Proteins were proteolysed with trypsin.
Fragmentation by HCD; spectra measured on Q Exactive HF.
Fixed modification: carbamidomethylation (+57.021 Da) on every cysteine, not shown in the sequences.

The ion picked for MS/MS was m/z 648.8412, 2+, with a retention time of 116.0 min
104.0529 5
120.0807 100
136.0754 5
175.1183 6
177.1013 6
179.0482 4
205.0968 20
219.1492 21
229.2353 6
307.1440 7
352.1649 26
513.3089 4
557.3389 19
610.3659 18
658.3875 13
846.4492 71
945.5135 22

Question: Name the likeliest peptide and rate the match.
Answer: GFFVGMTPTLAR
Estimated confidence: confident, 99%

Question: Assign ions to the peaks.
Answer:
y1+	175.1183
y5+	557.3389
y6+	658.3875
y8+	846.4492
y9+	945.5135
b2+	205.0968
b3+	352.1649
a2+	177.1013
Imm-M	104.0529
Imm-F	120.0807